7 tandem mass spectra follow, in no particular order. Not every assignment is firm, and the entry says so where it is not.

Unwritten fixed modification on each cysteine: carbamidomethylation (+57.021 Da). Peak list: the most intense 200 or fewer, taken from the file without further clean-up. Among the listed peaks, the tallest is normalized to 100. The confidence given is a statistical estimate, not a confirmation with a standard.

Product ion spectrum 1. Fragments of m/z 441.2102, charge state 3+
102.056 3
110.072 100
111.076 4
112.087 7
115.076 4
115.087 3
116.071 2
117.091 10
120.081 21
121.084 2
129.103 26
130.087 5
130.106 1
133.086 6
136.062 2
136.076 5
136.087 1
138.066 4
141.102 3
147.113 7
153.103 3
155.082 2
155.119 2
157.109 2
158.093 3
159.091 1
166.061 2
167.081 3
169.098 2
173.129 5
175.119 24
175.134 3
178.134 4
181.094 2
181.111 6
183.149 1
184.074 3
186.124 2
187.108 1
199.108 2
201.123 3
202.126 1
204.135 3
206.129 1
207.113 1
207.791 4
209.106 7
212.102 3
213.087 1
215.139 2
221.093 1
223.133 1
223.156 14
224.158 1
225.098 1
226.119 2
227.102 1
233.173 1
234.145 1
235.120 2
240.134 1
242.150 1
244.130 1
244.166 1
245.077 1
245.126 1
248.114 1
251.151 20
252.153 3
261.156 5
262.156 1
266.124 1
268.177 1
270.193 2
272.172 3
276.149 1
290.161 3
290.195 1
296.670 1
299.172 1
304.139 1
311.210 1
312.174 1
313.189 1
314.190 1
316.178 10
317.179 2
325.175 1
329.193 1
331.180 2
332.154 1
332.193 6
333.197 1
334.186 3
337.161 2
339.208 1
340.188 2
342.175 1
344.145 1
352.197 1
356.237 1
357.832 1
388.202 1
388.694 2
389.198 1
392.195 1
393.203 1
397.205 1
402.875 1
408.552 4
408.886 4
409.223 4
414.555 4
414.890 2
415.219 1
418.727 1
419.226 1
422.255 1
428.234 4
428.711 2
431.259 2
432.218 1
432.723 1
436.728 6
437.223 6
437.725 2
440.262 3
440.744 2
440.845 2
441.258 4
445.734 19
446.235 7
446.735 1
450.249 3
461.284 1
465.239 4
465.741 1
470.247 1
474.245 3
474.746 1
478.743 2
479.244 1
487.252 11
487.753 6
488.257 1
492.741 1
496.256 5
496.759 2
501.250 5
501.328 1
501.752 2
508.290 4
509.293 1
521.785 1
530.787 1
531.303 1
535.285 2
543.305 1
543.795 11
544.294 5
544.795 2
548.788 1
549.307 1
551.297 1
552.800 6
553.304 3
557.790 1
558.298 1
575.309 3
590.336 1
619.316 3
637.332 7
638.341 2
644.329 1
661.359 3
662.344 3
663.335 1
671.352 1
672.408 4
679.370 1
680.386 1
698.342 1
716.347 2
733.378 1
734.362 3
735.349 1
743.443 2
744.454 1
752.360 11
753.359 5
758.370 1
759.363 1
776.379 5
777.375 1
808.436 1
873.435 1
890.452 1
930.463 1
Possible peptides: {"HLT[Phospho]PNSFNRR": "secure"}
Fragment matches: y1 = 175.119, y3++ = 223.133, y4++ = 296.670, y5 = 679.370, y5++ = 340.188, y6++ = 397.205, y7 = 890.452, y7++ = 445.734, y8+++ = 357.832, b2 = 251.151, y1-H2O = 157.109, y1-NH3 = 158.093, y3-NH3 = 428.234, y4-NH3 = 575.309, y5-H2O = 661.359, y5-NH3 = 662.344, y5-H2O++ = 331.180, y6-NH3 = 776.379, y6-H2O++ = 388.202, y6-NH3++ = 388.694, y7-NH3 = 873.435, y7-H2O++ = 436.728, y7-NH3++ = 437.223, y8-H3PO4++ = 487.252, y9-H3PO4++ = 543.795, b3-H3PO4 = 334.186, a2 = 223.156, parent-H3PO4+++ = 408.552, internal-PN = 212.102, internal-PNSFNR = 716.347, imm. H = 110.072, imm. R-NH3 = 112.087, imm. F = 120.081, imm. H 13C = 111.076, imm. F 13C = 121.084, a2 13C = 224.158, b2 13C = 252.153, y6-NH3++ 13C = 389.198, parent-H3PO4+++ 13C = 408.886, parent-H3PO4+++ 13C2 = 409.223, y7-NH3++ 13C = 437.725, y7++ 13C = 446.235, y7++ 13C2 = 446.735, y8-H3PO4++ 13C = 487.753, y8-H3PO4++ 13C2 = 488.257, y9-H3PO4++ 13C = 544.294, y9-H3PO4++ 13C2 = 544.795

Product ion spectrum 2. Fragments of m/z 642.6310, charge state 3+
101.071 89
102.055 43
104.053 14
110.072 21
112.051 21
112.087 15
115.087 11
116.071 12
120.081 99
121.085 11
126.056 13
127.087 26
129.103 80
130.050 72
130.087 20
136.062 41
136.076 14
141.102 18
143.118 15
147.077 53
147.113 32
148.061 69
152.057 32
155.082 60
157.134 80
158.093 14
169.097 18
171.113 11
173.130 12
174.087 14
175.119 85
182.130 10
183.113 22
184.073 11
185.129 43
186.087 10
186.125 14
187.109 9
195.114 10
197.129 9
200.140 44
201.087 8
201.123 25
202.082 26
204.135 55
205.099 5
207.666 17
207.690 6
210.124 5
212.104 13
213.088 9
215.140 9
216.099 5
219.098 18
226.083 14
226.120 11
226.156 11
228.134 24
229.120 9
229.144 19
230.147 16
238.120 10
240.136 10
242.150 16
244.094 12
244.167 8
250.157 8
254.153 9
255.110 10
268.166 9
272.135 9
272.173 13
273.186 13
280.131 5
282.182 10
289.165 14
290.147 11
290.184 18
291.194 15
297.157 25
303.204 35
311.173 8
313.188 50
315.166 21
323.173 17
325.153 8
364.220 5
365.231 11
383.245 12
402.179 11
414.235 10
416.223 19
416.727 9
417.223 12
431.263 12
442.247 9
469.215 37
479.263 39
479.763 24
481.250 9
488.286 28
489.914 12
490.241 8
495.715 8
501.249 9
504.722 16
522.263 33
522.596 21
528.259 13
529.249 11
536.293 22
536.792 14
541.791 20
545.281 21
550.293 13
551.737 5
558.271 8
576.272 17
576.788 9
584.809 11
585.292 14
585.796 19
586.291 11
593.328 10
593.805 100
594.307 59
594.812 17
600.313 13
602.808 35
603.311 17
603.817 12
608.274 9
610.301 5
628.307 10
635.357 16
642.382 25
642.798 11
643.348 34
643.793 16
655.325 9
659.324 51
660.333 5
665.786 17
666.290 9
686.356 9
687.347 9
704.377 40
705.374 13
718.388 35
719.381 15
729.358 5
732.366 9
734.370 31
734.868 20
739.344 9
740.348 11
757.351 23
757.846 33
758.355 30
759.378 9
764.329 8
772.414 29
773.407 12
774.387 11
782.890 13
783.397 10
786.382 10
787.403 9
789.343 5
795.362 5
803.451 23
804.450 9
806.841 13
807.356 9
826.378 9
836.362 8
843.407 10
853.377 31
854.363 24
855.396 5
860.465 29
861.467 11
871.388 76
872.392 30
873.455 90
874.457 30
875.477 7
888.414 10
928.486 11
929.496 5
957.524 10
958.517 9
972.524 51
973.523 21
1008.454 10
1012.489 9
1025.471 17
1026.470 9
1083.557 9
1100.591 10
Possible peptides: {"ENVREENPGVS[Phospho]FGQVGK": "secure"}
Fragment matches: y1 = 147.113, y2 = 204.135, y3 = 303.204, y4 = 431.263, y5 = 488.286, y6 = 635.357, b2 = 244.094, b5 = 628.307, b6 = 757.351, b7 = 871.388, b9 = 1025.471, y1-H2O = 129.103, y1-NH3 = 130.087, y2-H2O = 186.125, y2-NH3 = 187.109, y4-NH3 = 414.235, y7-H3PO4 = 704.377, y8-H3PO4 = 803.451, y9-H3PO4 = 860.465, y10-H3PO4 = 957.524, y10-H3PO4++ = 479.263, y11-H2O++ = 576.272, b2-H2O = 226.083, b3-H2O = 325.153, b4-H2O = 481.250, b5-H2O = 610.301, b6-H2O = 739.344, b7-H2O = 853.377, b7-NH3 = 854.363, b9-NH3++ = 504.722, a1 = 102.055, a2 = 216.099, a3 = 315.166, a5 = 600.313, a6 = 729.358, internal-PGV = 254.153, imm. Q = 101.071, imm. R-NH3 = 112.087, imm. F = 120.081, imm. F 13C = 121.085, y10-H3PO4++ 13C = 479.763, y7-H3PO4 13C = 705.374, y8-H3PO4 13C = 804.450, y9-H3PO4 13C = 861.467, b7 13C = 872.392, b9 13C = 1026.470

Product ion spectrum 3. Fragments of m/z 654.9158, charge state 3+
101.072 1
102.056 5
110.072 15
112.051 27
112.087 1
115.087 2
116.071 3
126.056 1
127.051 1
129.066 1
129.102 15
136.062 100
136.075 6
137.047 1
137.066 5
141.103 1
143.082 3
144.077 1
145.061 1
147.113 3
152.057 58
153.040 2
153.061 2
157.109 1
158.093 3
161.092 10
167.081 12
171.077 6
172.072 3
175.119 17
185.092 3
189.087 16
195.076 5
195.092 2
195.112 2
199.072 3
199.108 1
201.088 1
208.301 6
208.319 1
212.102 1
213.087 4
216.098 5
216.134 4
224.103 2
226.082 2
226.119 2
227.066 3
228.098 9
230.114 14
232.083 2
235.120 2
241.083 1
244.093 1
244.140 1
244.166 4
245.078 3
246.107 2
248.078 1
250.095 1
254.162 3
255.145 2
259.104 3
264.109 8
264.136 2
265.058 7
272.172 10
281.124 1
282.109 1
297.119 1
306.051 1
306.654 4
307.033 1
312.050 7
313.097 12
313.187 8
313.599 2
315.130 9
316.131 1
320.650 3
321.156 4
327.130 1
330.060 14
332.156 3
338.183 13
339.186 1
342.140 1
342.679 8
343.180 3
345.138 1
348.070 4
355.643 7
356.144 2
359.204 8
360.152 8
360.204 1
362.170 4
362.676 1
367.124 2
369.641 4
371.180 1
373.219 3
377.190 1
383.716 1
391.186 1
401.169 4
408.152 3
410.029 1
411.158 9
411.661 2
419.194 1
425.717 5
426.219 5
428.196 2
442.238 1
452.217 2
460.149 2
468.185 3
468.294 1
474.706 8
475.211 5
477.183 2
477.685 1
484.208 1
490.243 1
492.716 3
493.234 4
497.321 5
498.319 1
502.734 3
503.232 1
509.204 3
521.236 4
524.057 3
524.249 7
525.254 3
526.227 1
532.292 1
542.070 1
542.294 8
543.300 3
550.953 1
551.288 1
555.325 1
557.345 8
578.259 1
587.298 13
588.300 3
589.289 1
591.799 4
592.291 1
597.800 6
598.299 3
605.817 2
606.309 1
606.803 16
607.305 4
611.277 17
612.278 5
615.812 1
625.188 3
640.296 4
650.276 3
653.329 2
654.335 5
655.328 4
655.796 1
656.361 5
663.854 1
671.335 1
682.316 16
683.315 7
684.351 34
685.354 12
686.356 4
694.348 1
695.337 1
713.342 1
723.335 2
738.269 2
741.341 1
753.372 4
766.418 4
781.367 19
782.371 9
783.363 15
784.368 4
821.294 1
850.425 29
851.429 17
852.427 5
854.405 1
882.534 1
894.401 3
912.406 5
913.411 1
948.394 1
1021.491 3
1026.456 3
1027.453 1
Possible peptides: {"HGS[Phospho]HGS[Phospho]LTNETASGEYR": "secure"}
Fragment matches: y1 = 175.119, y2 = 338.183, y4 = 524.249, y5 = 611.277, y6 = 682.316, y7 = 783.363, y8 = 912.406, y9 = 1026.456, y1-H2O = 157.109, y1-NH3 = 158.093, y2-NH3 = 321.156, y8-H2O = 894.401, b3-H3PO4 = 264.109, b4-H3PO4 = 401.169, b4-H3PO4++ = 201.088, b6-H3PO4 = 625.188, b6-H3PO4++ = 313.097, b7-H3PO4 = 738.269, b7-H3PO4++ = 369.641, b8-H2O++ = 460.149, b9-H3PO4++ = 477.183, imm. E = 102.056, imm. H = 110.072, imm. R-NH3 = 112.087, imm. Y = 136.075, b6-H3PO4++ 13C = 313.599, y2 13C = 339.186, b9-H3PO4++ 13C = 477.685, y4 13C = 525.254, y5 13C = 612.278, y6 13C = 683.315, y7 13C = 784.368, y8 13C = 913.411, y9 13C = 1027.453

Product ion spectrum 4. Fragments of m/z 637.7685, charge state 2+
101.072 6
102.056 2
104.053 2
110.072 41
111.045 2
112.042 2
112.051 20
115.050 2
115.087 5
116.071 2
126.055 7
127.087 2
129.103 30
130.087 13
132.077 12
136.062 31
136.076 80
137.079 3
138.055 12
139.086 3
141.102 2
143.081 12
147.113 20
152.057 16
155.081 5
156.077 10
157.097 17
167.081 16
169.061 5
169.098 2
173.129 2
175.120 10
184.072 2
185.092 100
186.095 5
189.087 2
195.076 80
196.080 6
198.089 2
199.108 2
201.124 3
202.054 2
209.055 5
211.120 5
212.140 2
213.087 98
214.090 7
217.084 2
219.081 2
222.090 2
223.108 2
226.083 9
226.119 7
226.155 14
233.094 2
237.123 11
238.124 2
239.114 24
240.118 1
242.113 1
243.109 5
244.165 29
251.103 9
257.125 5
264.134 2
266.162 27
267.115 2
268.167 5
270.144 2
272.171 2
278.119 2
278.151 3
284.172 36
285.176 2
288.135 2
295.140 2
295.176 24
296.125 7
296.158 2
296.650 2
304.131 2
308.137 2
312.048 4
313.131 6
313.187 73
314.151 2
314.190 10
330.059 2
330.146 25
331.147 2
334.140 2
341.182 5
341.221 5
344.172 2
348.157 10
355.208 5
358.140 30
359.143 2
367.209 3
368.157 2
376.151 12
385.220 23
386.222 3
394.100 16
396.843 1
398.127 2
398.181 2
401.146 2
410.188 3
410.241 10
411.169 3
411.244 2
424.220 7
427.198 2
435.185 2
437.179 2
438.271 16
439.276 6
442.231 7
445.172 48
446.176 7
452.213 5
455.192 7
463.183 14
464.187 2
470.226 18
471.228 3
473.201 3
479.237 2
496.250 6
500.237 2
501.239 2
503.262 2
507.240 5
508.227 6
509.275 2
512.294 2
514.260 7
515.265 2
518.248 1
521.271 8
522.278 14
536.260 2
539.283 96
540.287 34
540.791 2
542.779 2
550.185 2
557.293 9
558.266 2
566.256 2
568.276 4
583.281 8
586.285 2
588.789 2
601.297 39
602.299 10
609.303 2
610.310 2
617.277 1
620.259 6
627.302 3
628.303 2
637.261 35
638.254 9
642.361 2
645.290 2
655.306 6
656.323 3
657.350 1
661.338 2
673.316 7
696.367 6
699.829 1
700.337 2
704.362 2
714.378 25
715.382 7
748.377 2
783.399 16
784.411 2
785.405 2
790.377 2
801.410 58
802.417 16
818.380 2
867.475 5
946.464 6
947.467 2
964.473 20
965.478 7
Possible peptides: {"[Acetyl]-ST[Phospho]YSLSETHK": "uncertain", "[Acetyl]-S[Phospho]TYSLSETHK": "outside chance"}
The doubt is over which residue is modified.
Fragment matches (first sequence): y1 = 147.113, y2 = 284.172, y3 = 385.220, y4 = 514.260, y5 = 601.297, y6 = 714.378, y7 = 801.410, y8 = 964.473, y1-H2O = 129.103, y1-NH3 = 130.087, y2-H2O = 266.162, y3-H2O = 367.209, y4-H2O = 496.250, y5-H2O = 583.281, y6-H2O = 696.367, y7-H2O = 783.399, y8-H2O = 946.464, b2-H3PO4 = 213.087, b3-H3PO4 = 376.151, b4-H3PO4 = 463.183, a1 = 102.056, internal-ETH = 368.157, internal-SETH = 455.192, imm. H = 110.072, imm. Y = 136.076, imm. Y 13C = 137.079, b2-H3PO4 13C = 214.090, y2 13C = 285.176, y3 13C = 386.222, b4-H3PO4 13C = 464.187, y4 13C = 515.265, y5 13C = 602.299, y6 13C = 715.382, y7 13C = 802.417, y8-H2O 13C = 947.467, y8 13C = 965.478

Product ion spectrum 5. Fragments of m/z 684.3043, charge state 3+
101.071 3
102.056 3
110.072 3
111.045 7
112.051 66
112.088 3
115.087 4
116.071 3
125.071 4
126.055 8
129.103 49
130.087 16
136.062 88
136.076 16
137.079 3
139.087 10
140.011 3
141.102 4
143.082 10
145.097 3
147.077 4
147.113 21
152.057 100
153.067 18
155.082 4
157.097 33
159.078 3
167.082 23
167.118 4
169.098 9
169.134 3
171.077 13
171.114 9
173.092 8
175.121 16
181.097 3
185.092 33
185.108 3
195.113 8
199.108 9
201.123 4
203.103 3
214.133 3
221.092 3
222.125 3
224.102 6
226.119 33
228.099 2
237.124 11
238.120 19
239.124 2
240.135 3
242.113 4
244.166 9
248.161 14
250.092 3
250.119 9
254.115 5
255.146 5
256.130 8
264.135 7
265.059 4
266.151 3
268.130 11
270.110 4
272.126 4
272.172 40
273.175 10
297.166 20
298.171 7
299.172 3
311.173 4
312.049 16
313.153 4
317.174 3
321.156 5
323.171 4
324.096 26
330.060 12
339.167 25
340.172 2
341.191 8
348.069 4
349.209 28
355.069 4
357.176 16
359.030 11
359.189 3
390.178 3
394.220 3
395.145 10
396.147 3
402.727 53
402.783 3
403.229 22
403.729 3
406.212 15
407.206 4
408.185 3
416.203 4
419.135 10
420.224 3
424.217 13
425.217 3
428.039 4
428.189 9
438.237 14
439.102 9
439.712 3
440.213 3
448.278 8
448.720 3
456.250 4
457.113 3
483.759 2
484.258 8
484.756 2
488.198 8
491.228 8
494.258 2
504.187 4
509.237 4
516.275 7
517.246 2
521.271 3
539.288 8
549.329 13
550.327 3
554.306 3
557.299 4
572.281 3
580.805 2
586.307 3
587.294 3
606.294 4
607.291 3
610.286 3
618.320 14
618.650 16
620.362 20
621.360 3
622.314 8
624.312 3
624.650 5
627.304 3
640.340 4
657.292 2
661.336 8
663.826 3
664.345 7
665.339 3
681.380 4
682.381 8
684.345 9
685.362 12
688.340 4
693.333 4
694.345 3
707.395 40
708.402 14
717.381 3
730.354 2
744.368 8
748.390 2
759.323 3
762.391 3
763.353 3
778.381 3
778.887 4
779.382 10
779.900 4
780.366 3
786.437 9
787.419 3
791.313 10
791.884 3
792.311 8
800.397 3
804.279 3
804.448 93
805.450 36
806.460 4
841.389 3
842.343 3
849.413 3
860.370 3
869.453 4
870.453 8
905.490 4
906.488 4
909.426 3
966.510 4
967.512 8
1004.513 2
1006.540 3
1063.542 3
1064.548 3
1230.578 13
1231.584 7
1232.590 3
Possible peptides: {"GVS[Phospho]PTPSATS[Phospho]TTPSATVTTK": "uncertain", "GVS[Phospho]PTPSAT[Phospho]STTPSATVTTK": "outside chance", "GVS[Phospho]PTPSATST[Phospho]TPSATVTTK": "outside chance", "GVS[Phospho]PTPS[Phospho]ATSTTPSATVTTK": "outside chance"}
The doubt is over which residue is modified.
Fragment matches (first sequence): y1 = 147.113, y2 = 248.161, y3 = 349.209, y4 = 448.278, y5 = 549.329, y6 = 620.362, y7 = 707.395, y8 = 804.448, y8++ = 402.727, y9 = 905.490, y10 = 1006.540, b2 = 157.097, b3 = 324.096, y1-NH3 = 130.087, y2-NH3++ = 116.071, y8-H2O = 786.437, y8-NH3 = 787.419, b2-H2O = 139.087, b3-H3PO4 = 226.119, b4-H3PO4 = 323.171, b5-H3PO4 = 424.217, b5-H2O = 504.187, b6-H3PO4 = 521.271, a2 = 129.103, internal-PSA-H2O = 238.120, internal-PSA = 256.130, internal-TPSA = 357.176, internal-PSA-H2O 13C = 239.124, y8++ 13C = 403.229, y8++ 13C2 = 403.729, b5-H3PO4 13C = 425.217, y5 13C = 550.327, y6 13C = 621.360, y7 13C = 708.402, y8 13C = 805.450, y8 13C2 = 806.460

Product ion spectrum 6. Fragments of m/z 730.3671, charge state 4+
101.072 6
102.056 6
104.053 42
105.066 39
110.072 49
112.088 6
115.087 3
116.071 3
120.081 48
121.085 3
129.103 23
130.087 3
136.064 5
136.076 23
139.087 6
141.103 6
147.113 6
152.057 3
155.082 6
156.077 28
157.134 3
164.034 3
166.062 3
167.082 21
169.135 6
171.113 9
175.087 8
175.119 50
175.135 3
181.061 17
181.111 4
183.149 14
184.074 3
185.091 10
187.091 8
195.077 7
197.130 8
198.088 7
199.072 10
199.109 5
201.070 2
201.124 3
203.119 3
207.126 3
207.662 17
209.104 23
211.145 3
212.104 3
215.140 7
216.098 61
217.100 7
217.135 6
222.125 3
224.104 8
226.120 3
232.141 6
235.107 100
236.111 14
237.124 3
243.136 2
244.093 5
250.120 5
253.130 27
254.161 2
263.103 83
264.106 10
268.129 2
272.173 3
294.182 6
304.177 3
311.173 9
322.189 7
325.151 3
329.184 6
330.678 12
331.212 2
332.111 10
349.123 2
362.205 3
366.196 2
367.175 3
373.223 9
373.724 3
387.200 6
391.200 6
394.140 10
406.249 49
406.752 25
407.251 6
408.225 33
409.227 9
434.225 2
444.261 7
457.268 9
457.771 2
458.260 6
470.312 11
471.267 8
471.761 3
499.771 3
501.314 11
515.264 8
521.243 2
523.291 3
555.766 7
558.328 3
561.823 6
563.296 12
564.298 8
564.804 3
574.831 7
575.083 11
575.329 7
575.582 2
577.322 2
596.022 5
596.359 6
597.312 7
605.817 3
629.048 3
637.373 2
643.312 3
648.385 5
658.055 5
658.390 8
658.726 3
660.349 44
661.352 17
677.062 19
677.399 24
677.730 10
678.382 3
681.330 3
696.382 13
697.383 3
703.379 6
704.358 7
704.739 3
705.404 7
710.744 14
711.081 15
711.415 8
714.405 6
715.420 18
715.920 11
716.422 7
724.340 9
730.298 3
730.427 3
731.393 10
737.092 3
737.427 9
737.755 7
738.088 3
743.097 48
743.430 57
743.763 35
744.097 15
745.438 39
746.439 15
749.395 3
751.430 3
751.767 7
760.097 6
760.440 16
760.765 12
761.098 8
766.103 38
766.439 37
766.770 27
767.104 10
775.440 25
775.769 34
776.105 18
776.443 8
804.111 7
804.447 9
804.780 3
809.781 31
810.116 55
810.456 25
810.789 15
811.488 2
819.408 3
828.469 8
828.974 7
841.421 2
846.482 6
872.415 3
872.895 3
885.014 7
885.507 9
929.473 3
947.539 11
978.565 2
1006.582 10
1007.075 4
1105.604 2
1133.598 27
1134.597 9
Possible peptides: {"DFMMS[Phospho]PTGSVISRPPLPVDANRPVVR": "favoured", "DFMMSPTGS[Phospho]VISRPPLPVDANRPVVR": "outside chance", "DFMMSPT[Phospho]GSVISRPPLPVDANRPVVR": "outside chance", "DFMMSPTGSVIS[Phospho]RPPLPVDANRPVVR": "outside chance"}
The doubt is over which residue is modified.
Fragment matches (first sequence): y1 = 175.119, y4 = 470.312, y7 = 811.488, y7++ = 406.249, y10++ = 561.823, y13++ = 715.420, y15+++ = 558.328, y16+++ = 596.022, y17+++ = 629.048, y18+++ = 658.055, y19+++ = 677.062, y20+++ = 710.744, y21+++ = 743.097, b2 = 263.103, b3 = 394.140, y10-NH3 = 1105.604, y15-NH3++ = 828.469, y16-NH3++ = 885.014, y19-NH3++ = 1006.582, a2 = 235.107, imm. M = 104.053, imm. R-NH3 = 112.088, imm. F = 120.081, imm. F 13C = 121.085, a2 13C = 236.111, b2 13C = 264.106, y7++ 13C = 406.752, y7++ 13C2 = 407.251, y16+++ 13C = 596.359, y18+++ 13C = 658.390, y18+++ 13C2 = 658.726, y19+++ 13C = 677.399, y19+++ 13C2 = 677.730, y20+++ 13C = 711.081, y20+++ 13C2 = 711.415, y13++ 13C = 715.920, y13++ 13C2 = 716.422, y21+++ 13C = 743.430, y21+++ 13C2 = 743.763, y21+++ 13C3 = 744.097, y15-NH3++ 13C = 828.974, y19-NH3++ 13C = 1007.075

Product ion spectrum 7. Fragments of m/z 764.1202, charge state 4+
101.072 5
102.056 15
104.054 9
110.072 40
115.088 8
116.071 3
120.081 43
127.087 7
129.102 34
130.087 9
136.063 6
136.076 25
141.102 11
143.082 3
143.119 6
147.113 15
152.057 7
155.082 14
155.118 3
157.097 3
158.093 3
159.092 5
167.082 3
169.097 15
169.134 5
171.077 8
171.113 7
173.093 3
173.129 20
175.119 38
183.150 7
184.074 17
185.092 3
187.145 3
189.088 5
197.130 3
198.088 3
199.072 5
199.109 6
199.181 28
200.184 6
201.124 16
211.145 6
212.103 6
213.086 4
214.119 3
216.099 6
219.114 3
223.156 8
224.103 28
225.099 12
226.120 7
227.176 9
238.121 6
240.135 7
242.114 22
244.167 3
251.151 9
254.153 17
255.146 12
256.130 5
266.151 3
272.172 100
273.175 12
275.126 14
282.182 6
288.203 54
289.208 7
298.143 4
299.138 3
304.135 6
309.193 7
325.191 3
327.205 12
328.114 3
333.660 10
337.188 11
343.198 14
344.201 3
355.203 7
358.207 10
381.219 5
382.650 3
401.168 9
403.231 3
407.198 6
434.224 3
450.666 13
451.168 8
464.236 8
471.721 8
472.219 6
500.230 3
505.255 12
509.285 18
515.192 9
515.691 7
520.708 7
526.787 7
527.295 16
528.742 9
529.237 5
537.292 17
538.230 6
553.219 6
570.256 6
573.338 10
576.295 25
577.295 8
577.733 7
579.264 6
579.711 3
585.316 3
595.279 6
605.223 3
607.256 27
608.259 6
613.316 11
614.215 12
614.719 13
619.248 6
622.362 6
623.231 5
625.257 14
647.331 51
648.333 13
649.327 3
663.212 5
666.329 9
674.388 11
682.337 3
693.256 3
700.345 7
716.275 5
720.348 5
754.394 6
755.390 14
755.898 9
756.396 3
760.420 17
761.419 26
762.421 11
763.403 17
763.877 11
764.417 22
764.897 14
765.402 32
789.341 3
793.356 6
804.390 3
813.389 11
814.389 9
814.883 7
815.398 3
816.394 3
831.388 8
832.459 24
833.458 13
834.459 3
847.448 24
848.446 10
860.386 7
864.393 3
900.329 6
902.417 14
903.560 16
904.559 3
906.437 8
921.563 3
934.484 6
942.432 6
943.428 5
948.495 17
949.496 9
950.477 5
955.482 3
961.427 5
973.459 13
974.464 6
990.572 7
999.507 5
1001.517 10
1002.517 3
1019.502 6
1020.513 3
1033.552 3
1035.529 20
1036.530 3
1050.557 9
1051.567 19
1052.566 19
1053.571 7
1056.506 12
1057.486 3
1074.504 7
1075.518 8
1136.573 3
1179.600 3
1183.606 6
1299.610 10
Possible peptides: {"LSGAFHSMAATPGSIPTSDHSPAILPGT[Phospho]PR": "probable", "LSGAFHSMAATPGSIPTSDHS[Phospho]PAILPGTPR": "outside chance"}
The doubt is over which residue is modified.
Fragment matches (first sequence): y1 = 175.119, y2 = 272.172, y5 = 607.256, y5++ = 304.135, y6 = 720.348, y9 = 1001.517, y15++ = 813.389, b2 = 201.124, b6 = 613.316, b7 = 700.345, b8 = 831.388, b9 = 902.417, b10 = 973.459, b11 = 1074.504, b22++ = 1075.518, y1-NH3 = 158.093, y2-NH3 = 255.146, y3-H3PO4 = 355.203, y5-H3PO4 = 509.285, y6-H3PO4 = 622.362, y10-H3PO4 = 990.572, y15-H2O++ = 804.390, b3-H2O = 240.135, b7-H2O = 682.337, b8-H2O++ = 407.198, b11-H2O = 1056.506, b11-H2O++ = 528.742, a2 = 173.129, a6 = 585.316, internal-SGA-H2O = 198.088, internal-SGA = 216.099, internal-PGS-H2O = 224.103, internal-TPG-H2O = 238.121, internal-PGS = 242.114, internal-TPG = 256.130, internal-PAI = 282.182, internal-PTSD = 401.168, internal-PTSDH = 538.230, internal-PTSDHS = 625.257, imm. M = 104.054, imm. H = 110.072, imm. F = 120.081, y2 13C = 273.175, y5 13C = 608.259, b10 13C = 974.464, y9 13C = 1002.517

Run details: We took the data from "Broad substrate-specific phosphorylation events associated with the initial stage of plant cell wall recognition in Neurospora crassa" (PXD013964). This one is from Neurospora crassa. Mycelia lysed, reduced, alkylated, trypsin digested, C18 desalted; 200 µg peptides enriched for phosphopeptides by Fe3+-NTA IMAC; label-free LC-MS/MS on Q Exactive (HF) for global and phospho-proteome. Peptides were produced with trypsin as the protease.